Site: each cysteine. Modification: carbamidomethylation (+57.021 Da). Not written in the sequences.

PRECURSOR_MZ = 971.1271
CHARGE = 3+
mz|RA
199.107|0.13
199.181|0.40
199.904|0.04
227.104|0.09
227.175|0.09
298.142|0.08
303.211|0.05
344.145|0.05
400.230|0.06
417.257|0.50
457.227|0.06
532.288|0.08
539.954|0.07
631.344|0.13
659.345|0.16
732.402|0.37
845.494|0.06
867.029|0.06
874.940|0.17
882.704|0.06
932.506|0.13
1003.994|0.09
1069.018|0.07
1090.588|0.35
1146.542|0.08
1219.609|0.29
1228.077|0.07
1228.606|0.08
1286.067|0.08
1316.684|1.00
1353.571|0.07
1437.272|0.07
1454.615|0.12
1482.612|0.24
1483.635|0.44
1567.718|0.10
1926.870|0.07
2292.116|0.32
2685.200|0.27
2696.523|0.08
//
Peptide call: LIDDYGVEEEPAELPEGTSLTVDNKR plus a sodium ion in place of a proton (+21.982 Da), site not determined - strong
Taxon: Homo sapiens
Fragment matches:
y2	303.211
y3	417.257
y4	532.288
y5	631.344
y6	732.402
y7	845.494
y8	932.506
y10	1090.588
y11	1219.609
y12	1316.684
y16++	874.940
y18++	1003.994
y21	2292.116
y21++	1146.542
y22++	1228.077
y24	2685.200
b2	227.175
b4	457.227
b13	1482.612
y3-NH3	400.230
a2	199.181
internal EP-CO	199.107
internal EP	227.104
internal IDD	344.145

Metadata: This sample is of Homo sapiens origin. Sample details: strain: Jurkat Flp-In T-REx; material: GFP-trap immunoprecipitate from cell lysate. The protease used was trypsin. Recorded on Q Exactive. The peak lists were processed by MaxQuant, which moves fragments of known charge to their 1+ m/z.